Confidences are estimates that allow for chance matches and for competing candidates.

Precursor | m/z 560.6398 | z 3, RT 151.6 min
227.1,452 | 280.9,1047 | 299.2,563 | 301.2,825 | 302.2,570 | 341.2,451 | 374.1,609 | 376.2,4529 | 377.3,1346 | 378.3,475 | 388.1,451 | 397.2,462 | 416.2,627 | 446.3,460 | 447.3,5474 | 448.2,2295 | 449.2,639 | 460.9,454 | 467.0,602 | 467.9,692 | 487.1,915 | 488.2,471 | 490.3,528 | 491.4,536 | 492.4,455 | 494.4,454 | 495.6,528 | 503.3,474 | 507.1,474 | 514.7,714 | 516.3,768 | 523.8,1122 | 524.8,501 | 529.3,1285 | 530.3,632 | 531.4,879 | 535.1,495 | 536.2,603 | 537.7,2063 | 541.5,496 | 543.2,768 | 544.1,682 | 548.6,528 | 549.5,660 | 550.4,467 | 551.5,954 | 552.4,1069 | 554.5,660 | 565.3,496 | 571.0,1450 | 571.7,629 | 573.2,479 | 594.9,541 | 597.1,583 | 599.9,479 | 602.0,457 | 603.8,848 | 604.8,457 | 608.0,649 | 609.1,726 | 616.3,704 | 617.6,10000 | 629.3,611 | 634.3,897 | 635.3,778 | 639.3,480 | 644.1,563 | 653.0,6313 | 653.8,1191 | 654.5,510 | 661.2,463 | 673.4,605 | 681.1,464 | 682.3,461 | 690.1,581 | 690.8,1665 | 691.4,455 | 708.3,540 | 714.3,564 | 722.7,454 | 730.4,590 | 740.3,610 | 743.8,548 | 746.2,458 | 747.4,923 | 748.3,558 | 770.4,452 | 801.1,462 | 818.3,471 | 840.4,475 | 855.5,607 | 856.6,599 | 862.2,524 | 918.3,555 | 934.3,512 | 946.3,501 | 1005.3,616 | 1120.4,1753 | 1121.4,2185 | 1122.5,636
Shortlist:
1. NSVFSVLDEEIAK[TMT6plex], very strong
Mods: a TMT 6/10/11-plex tag on K13 | Theoretical neutral mass: 1678.8981 Da | Error: -0.3 ppm | Explained intensity: 41% | Bonds covered: 7 of 12 | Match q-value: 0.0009 | Protein's organism: Homo sapiens
What each peak is: 280.9 y3^2 | 301.2 b3 | 376.2 y1 | 377.3 y1 M+1 | 447.3 y2 | 487.1 b9-18^2 | 523.8 y7^2 | 535.1 b5 | 617.6 b11^2 | 634.3 b6 | 653.0 b12^2 | 690.8 y10^2 | 747.4 b7 | 748.3 b7 M+1 | 1120.4 b10

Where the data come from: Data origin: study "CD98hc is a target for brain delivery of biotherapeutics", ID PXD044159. Sample from Homo sapiens. The protein sample was treated with trypsin for digestion. Fragment spectra were generated by CID and measured on Orbitrap Fusion. Fragment tolerance: 0.5 m/z.